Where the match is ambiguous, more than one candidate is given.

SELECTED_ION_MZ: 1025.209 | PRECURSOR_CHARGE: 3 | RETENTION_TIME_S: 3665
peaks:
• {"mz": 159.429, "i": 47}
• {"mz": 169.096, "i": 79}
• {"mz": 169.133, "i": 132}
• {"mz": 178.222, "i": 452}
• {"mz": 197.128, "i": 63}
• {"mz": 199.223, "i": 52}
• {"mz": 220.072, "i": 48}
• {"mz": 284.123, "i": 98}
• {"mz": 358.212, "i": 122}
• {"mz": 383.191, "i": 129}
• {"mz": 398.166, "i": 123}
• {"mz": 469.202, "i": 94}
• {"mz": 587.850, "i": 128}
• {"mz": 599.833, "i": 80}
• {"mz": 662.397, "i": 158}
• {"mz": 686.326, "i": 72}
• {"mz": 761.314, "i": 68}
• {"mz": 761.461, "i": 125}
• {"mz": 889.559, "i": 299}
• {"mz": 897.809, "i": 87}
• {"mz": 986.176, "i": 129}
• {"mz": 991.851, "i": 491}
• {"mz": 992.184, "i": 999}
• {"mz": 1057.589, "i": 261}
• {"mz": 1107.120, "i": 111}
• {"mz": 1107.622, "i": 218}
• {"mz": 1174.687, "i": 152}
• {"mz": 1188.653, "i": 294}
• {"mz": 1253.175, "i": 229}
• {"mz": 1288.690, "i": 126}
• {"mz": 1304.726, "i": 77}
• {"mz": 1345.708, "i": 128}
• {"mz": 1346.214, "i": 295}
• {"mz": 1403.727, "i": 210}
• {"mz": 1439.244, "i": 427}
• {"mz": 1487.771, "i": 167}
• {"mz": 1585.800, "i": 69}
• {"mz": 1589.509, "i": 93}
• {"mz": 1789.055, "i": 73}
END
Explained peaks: 662.397 y5; 761.461 y6; 889.559 y7; 1174.687 y10; 587.850 y10^2+; 1057.589 y19^2+; 1107.120 y20^2+; 1188.653 y21^2+; 1253.175 y22^2+; 1288.690 y23^2+; 1346.214 y24^2+; 1403.727 y25^2+; 1439.244 y26^2+; 1487.771 y27^2+; 992.184 y27^3+; 197.128 b2; 383.191 b4; 1585.800 b15; 169.133 a2; 169.096 int. PA; 284.123 int. PAD; 1107.622 y20^2+ iso1
Matches:
- VPADN(deam)AEYVGVRDVVGQEGLDKVFQVLR (0.65)
- VPADNAEYVGVRDVVGQEGLDKVFQVLR via the M+1 peak (0.25)
Deamidation and a 13C precursor both add about 1 Da.
Protein match: RNA polymerase-binding transcription factor CarD (carD, A0R561)
Residues: 48-75
Organism: Mycolicibacterium smegmatis

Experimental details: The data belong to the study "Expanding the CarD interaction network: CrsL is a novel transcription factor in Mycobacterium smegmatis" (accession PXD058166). Source organism: Mycolicibacterium smegmatis. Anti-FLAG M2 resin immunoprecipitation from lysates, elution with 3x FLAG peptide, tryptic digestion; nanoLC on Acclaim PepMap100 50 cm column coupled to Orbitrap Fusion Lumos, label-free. The sample: material: cells; genotype: CarD-FLAG; treatment: anhydrotetracycline induction; dose: 1 ng/mL anhydrotetracycline; time: exponential phase (6 h); medium: Middlebrook 7H9 with 0.2% glycerol and 0.05% Tween 80; extract: anti-FLAG immunoprecipitation eluate. Enzymatic digestion was performed using trypsin. Fragment spectra were generated by HCD and measured on Orbitrap Fusion Lumos.